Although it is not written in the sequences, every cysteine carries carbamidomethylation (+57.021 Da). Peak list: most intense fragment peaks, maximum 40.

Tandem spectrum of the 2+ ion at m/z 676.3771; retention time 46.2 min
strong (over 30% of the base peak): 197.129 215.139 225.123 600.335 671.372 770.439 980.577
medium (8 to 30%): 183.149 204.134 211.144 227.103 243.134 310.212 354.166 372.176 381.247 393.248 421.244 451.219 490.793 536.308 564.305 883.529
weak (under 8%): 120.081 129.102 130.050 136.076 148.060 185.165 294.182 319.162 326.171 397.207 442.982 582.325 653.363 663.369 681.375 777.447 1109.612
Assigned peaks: y1-H2O 129.102, int(PL-CO) 183.149, y2 204.134, int(PL) 211.144, a2 215.139, b2-H2O 225.123, int(EP) 227.103, b2 243.134, int(PLV) 310.212, y3 319.162, b3-H2O 354.166, b3 372.176, int(PLVA) 381.247, int(PLAD) 397.207, b4-H2O 451.219, y10²⁺ 490.793, b5-H2O 564.305, y6 600.335, y7-H2O 653.363, b6-H2O 663.369, y7 671.372, b6 681.375, y8 770.439, y9 883.529, y10 980.577, y11 1109.612
Candidates, best first:
* Q(deam)LEPLVAPLADGK, probability 99%
Molecular formula: C61H102N14O20
Precursor error: +0.1 ppm
Bond coverage: 8 of 12
Neutral mass: 1350.740 Da

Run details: Species sampled: Homo sapiens. The protein sample was treated with trypsin for digestion. Tandem mass spectra were obtained by HCD.